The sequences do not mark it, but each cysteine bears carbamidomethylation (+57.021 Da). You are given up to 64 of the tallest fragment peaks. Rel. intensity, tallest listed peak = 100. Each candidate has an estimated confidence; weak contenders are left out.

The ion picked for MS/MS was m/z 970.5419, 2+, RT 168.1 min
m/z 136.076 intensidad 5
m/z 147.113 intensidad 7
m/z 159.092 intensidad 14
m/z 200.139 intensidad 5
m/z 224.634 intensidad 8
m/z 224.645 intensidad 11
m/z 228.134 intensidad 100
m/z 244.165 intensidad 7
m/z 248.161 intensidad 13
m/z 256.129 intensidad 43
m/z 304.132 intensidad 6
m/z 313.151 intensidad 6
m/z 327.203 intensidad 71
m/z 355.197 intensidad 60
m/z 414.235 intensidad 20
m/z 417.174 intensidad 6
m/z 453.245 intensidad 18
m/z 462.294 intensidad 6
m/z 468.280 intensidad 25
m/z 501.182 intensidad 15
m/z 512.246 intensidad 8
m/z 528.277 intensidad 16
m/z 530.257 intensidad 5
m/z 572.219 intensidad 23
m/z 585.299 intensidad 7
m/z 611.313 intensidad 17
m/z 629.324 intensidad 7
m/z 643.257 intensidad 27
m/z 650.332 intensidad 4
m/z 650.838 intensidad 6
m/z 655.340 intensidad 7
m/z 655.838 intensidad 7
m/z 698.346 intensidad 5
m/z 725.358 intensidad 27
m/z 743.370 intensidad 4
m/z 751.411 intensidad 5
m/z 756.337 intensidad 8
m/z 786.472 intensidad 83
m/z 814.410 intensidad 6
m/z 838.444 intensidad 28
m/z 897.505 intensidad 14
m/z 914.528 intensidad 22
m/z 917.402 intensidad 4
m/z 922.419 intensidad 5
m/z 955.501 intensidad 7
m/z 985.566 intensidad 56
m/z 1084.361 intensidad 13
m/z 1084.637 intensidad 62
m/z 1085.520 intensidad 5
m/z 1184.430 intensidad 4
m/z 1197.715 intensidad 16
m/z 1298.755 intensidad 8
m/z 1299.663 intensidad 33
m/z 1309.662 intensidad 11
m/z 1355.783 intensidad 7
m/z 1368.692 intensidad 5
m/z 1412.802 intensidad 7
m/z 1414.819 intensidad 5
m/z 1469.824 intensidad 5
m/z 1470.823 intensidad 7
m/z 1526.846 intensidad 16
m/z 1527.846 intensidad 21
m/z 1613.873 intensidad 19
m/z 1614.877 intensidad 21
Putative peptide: (carb)-AIVSGGGGTIVAQPVQTLTK (confident, 99%)
Modified residues: carbamylation on the N-terminus
Error: -2.4 ppm
Intensity explained: 61%
Protein: YEATS domain-containing protein 2 (YEATS2, Q9ULM3)
Precursor neutral mass: 1939.069 Da
Fragment ions:
147.113	y1
200.139	a2
228.134	b2
248.161	y2
327.203	b3
414.235	b4
453.245	b5-H2O
462.294	y4
528.277	b6
585.299	b7
725.358	b9-H2O
743.370	b9
786.472	y7
838.444	b10-H2O
897.505	y8-NH3
914.528	y8
985.566	y9
1084.637	y10
1197.715	y11
1298.755	y12
1355.783	y13
1412.802	y14
1469.824	y15
1470.823	y15 isotope
1526.846	y16
1527.846	y16 isotope
1613.873	y17
1614.877	y17 isotope

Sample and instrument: Organism of origin: Homo sapiens. The sample: material: cells; strain: 143B.TK- and its rho0 derivative (mixed); method: SILAC labelling, Q Exactive; silac mix: rho0 cells versus parental 143B.TK- cells. enzyme=trypsin. How were the ions fragmented? By HCD.